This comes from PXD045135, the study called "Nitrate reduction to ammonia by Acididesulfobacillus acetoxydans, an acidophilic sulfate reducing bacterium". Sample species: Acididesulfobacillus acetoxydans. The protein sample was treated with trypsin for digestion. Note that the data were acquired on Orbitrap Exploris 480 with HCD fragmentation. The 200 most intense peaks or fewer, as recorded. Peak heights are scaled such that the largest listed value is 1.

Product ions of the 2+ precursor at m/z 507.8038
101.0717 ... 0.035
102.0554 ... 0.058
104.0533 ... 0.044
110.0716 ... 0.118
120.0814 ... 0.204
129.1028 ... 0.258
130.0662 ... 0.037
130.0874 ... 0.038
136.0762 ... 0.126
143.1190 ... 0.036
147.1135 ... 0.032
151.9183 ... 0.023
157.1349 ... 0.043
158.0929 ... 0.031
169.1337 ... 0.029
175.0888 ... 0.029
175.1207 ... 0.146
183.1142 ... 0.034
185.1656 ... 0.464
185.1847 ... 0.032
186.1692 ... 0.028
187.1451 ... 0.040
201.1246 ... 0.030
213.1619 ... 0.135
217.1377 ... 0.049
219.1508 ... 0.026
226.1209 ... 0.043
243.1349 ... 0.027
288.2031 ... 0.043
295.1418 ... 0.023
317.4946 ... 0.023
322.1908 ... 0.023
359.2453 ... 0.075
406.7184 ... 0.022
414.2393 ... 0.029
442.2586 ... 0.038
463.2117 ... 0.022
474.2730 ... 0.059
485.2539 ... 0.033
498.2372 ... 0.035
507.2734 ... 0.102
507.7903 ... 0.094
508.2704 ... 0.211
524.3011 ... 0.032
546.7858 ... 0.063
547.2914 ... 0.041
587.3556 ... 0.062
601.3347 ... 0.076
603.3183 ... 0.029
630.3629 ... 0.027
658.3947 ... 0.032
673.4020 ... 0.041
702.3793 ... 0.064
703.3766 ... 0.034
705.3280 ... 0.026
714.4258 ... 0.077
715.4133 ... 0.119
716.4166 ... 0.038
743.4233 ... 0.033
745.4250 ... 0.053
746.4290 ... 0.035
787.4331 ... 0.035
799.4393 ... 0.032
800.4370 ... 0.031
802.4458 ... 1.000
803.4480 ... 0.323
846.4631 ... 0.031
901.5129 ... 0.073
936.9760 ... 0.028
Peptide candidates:
- LVSGALDALR, 99%
Formula: C44H79N13O14 | Monoisotopic mass: 1013.5869 Da | Share of listed intensity explained: 49% | Backbone bonds with an ion: 9 of 9 | From protein: 6,7-dimethyl-8-ribityllumazine synthase (ribH, A0A8S0WZ77) | Residues: 30-39 | Species: Acididesulfobacillus acetoxydans | Precursor neutral mass: 1013.593 Da | Stretches of unproven order: none
Peak labels:
| m/z | ion |
|---|---|
| 158.09 | y1-NH3 |
| 175.12 | y1 |
| 185.17 | a2 |
| 186.17 | a2 isotope |
| 213.16 | b2 |
| 288.20 | y2 |
| 359.25 | y3 |
| 442.26 | y9-H2O++ |
| 474.27 | y4 |
| 587.36 | y5 |
| 658.39 | y6 |
| 715.41 | y7 |
| 716.42 | y7 isotope |
| 802.45 | y8 |
| 803.45 | y8 isotope |
| 901.51 | y9 |